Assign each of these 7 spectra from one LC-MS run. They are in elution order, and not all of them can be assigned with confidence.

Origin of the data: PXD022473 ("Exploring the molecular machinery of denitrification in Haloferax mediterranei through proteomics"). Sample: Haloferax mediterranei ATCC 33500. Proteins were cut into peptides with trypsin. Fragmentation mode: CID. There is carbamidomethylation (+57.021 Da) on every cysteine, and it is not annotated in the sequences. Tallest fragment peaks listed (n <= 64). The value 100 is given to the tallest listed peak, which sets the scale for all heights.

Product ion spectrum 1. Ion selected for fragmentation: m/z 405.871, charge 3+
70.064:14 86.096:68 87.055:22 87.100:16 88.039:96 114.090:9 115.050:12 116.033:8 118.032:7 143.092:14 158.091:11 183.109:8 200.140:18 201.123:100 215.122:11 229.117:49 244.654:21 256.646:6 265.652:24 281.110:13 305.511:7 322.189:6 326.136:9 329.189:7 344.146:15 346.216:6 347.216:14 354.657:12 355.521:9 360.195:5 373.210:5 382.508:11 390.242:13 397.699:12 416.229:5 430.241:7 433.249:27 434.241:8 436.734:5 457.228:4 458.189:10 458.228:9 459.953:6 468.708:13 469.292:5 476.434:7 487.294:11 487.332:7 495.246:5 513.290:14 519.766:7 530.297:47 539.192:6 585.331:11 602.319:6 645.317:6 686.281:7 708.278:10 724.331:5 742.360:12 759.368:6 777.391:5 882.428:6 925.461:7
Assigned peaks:
| m/z | ion |
|---|---|
| 346.216 | y2 |
| 433.249 | y3 |
| 530.297 | y4 |
| 265.652 | y4(2+) |
| 645.317 | y5 |
| 759.368 | y6 |
| 436.734 | y7(2+) |
| 229.117 | b2 |
| 344.146 | b3 |
| 457.228 | b4 |
| 158.091 | y1-NH3 |
| 329.189 | y2-NH3 |
| 416.229 | y3-NH3 |
| 256.646 | y4-H2O(2+) |
| 742.360 | y6-NH3 |
| 326.136 | b3-H2O |
| 88.039 | a1 |
| 201.123 | a2 |
| 70.064 | P immonium |
| 86.096 | L/I immonium |
| 87.055 | N immonium |
| 87.100 | L/I immonium 13C |
Matches:
  DLDLNDPSK[Carbamyl]R (fairly confident)
Explained intensity: 59%
Backbone bonds with an ion: 7 of 9
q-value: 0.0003
Taxon: Haloferax mediterranei
Order taken from the database: D1-L2, K9-R10

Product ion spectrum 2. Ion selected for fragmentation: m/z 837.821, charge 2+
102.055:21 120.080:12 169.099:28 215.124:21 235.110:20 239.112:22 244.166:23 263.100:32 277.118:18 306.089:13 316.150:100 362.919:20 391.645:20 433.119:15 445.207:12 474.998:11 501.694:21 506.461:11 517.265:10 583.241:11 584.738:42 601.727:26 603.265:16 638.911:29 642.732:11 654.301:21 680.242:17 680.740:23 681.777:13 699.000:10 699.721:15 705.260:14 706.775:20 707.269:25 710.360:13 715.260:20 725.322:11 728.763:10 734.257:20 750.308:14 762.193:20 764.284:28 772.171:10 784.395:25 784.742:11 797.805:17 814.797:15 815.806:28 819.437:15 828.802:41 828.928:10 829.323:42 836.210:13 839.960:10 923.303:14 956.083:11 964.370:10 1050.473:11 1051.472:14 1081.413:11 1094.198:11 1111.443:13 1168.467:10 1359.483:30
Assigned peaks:
| m/z | ion |
|---|---|
| 316.150 | y3 |
| 1111.443 | y10 |
| 1168.467 | y11 |
| 263.100 | b2 |
| 1359.483 | b12 |
| 764.284 | y7-H2O |
| 235.110 | a2 |
| 828.802 | parent-H2O(2+) |
| 102.055 | E immonium |
| 120.080 | F immonium |
Matches:
  FDEDGESIVEAEPAE, carrying a calcium ion in place of two protons (+37.947 Da) at an undetermined site (tentative)

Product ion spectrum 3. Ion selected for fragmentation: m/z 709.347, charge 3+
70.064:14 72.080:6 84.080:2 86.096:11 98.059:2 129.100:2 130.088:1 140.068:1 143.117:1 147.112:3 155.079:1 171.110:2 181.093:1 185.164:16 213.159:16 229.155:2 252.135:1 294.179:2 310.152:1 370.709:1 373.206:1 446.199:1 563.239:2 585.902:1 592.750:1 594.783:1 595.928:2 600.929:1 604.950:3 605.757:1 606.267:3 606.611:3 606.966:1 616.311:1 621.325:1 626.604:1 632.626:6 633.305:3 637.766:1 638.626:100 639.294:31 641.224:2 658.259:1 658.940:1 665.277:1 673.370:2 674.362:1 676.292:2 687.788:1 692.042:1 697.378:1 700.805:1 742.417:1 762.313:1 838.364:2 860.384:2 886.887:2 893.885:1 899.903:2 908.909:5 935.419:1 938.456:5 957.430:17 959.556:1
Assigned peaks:
| m/z | ion |
|---|---|
| 147.112 | y1 |
| 294.179 | y2 |
| 860.384 | y17(2+) |
| 908.909 | y18(2+) |
| 957.430 | y19(2+) |
| 638.626 | y19(3+) |
| 213.159 | b2 |
| 130.088 | y1-NH3 |
| 899.903 | y18-H2O(2+) |
| 185.164 | a2 |
| 252.135 | internal PPG |
| 373.206 | internal TTVA |
| 70.064 | P immonium |
| 72.080 | V immonium |
| 84.080 | K-NH3 immonium |
| 86.096 | L/I immonium |
Matches:
  LVPPGSTTVATMSSPVPGDFK with a potassium ion in place of a proton (+37.956 Da) (unlocalised) (tentative)

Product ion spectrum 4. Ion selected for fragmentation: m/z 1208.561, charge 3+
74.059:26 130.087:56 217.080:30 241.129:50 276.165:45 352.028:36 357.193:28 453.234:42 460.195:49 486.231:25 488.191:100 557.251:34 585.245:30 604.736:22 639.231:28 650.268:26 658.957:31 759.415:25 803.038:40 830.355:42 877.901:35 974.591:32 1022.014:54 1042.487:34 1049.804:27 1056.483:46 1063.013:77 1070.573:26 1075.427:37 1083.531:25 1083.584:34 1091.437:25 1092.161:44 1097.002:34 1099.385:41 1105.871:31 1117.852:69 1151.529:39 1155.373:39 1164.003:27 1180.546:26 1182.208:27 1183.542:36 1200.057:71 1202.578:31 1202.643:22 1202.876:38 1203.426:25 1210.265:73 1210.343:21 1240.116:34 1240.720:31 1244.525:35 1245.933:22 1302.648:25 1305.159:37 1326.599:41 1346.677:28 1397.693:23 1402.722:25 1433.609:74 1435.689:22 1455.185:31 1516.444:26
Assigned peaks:
| m/z | ion |
|---|---|
| 276.165 | y2 |
| 1302.648 | y12 |
| 1083.531 | y20(2+) |
| 1240.116 | y23(2+) |
| 1397.693 | y26(2+) |
| 1455.185 | y27(2+) |
| 488.191 | b5 |
| 830.355 | b8 |
| 1244.525 | b12 |
| 1202.578 | parent-H2O(3+) |
| 1202.876 | parent-NH3(3+) |
| 74.059 | T immonium |
Matches:
  GDTDVQVDGEEVTLTGPDKEDVGQTAADIEQLTR plus a sodium ion in place of a proton (+21.982 Da), site not determined (tentative)

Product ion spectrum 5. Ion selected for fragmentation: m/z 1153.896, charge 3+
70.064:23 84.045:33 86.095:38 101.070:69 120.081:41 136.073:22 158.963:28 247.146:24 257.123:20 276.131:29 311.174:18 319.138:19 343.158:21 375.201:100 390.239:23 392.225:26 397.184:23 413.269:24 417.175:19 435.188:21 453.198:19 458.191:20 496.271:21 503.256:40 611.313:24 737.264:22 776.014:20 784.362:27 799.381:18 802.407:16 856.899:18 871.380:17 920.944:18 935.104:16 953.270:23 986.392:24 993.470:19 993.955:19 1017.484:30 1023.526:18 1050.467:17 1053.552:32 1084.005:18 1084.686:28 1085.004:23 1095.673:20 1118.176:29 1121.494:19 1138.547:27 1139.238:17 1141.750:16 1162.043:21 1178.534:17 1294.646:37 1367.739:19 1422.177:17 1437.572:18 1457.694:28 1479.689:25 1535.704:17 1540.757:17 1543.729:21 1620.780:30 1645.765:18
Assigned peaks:
| m/z | ion |
|---|---|
| 1023.526 | y9 |
| 1138.547 | y10 |
| 1294.646 | y12 |
| 1457.694 | y13 |
| 1620.780 | y14 |
| 1017.484 | y19(2+) |
| 1422.177 | y27(2+) |
| 247.146 | b2 |
| 375.201 | b3 |
| 503.256 | b4 |
| 1479.689 | b28(2+) |
| 993.470 | b19-NH3(2+) |
| 343.158 | internal LGN[Deamidated]G |
| 435.188 | internal YGVD |
| 84.045 | E-H2O immonium |
| 86.095 | L/I immonium |
| 101.070 | Q immonium |
| 120.081 | F immonium |
| 136.073 | Y immonium |
Matches:
  VFQQNGLMNHGSILGN[Deamidated]GAYYGVDYTADALELK (tentative)
  VFQQNGLMN[Deamidated]HGSILGNGAYYGVDYTADALELK (doubtful)
  VFQQN[Deamidated]GLMNHGSILGNGAYYGVDYTADALELK (doubtful)
  VFQQNGLMNHGSILGNGAYYGVDYTADALELK picked at isotope +1 (doubtful)
Taxon: Haloferax mediterranei

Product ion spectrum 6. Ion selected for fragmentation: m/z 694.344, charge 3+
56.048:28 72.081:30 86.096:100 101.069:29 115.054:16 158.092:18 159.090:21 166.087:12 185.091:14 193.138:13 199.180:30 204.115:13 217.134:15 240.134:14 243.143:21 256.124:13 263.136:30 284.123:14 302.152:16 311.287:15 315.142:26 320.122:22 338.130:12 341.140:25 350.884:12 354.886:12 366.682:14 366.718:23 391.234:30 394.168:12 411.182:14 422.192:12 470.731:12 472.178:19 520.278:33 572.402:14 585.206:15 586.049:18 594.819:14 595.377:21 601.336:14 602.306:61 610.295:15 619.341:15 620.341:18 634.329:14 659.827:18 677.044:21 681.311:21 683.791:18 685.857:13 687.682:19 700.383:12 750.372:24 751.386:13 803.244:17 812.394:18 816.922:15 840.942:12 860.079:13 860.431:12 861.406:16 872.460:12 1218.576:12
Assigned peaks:
| m/z | ion |
|---|---|
| 166.087 | y1 |
| 263.136 | y2 |
| 391.234 | y3 |
| 520.278 | y4 |
| 619.341 | y5 |
| 366.718 | y6(2+) |
| 602.306 | y11(2+) |
| 750.372 | b6 |
| 1218.576 | b11 |
| 601.336 | y5-H2O |
| 860.431 | b7-H2O |
| 861.406 | b7-NH3 |
| 199.180 | a2 |
| 284.123 | internal PGE |
| 302.152 | internal GML |
| 72.081 | V immonium |
| 86.096 | L/I immonium |
| 101.069 | Q immonium |
| 159.090 | W immonium |
Matches:
  LLSSYWQPGEGMLVEKPF (fairly confident)
Explained intensity: 42%
Backbone bonds with an ion: 9 of 17
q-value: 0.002
Taxon: Haloferax mediterranei
Order taken from the database: L1-W6, P8-G11

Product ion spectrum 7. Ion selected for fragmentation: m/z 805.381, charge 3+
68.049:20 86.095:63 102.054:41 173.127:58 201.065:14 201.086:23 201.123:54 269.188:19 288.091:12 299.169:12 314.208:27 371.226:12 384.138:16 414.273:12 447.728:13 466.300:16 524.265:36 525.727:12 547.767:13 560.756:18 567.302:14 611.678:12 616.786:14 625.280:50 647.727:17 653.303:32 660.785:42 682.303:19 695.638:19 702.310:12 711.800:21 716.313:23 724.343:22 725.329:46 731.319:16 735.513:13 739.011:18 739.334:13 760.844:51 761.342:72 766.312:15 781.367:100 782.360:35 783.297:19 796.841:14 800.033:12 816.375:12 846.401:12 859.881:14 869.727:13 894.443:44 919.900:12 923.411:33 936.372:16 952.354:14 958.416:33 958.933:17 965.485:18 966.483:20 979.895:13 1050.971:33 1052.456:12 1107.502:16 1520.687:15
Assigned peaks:
| m/z | ion |
|---|---|
| 524.265 | y4 |
| 653.303 | y5 |
| 724.343 | y6 |
| 781.367 | y7 |
| 894.443 | y8 |
| 447.728 | y8(2+) |
| 965.485 | y9 |
| 547.767 | y10(2+) |
| 958.416 | y18(2+) |
| 1050.971 | y20(2+) |
| 1107.502 | y21(2+) |
| 201.123 | b2 |
| 314.208 | b3 |
| 371.226 | b4 |
| 1520.687 | b15 |
| 173.127 | a2 |
| 299.169 | internal LGQ |
| 86.095 | L/I immonium |
| 102.054 | E immonium |
| 966.483 | y9 13C |
Matches:
  SLLGQAQGDVEEAEALGAEFMAR, carrying a sodium ion in place of a proton (+21.982 Da) at an undetermined site (fairly confident)
Taxon: Haloferax mediterranei